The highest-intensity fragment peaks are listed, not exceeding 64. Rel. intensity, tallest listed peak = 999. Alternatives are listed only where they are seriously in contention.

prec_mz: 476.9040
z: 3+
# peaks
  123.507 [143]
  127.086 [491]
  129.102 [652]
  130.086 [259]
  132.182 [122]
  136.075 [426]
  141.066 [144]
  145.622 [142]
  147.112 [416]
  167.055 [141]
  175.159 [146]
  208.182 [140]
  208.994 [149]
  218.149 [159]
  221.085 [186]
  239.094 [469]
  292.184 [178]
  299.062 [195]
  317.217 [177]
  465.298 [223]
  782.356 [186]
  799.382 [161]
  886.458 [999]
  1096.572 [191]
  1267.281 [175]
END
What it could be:
- ANELDPKNDDVAK (confidence 90%)
Chemical formula: C59H97N17O24 | Calculated monoisotopic mass: 1427.6892 Da | Backbone bonds with an ion: 4 of 12 | Precursor neutral mass: 1427.690 Da
Ion assignments: [(886.458, "y8"), (129.102, "y1-H2O"), (147.112, "y1"), (130.086, "y1-NH3"), (1096.572, "y10-H2O"), (317.217, "y3"), (218.149, "y2")]

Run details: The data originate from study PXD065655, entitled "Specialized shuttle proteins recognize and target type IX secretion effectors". Sample: Flavobacterium johnsoniae. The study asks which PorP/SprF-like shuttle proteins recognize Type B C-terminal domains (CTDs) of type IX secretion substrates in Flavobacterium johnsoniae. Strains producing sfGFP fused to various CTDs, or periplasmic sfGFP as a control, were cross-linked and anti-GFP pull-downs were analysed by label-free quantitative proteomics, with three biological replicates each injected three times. Sample details: strain: CJ1827 (streptomycin-resistant derivative of ATCC 17061); material: cell lysate; medium: Casitone Yeast Extract (CYE); extract: anti-GFP co-immunoprecipitation after DSSO cross-linking. For digestion, trypsin was used. Instrument of acquisition: Q Exactive Plus. Multiply charged fragments may be listed at their singly charged m/z, since the data were charge-deconvoluted.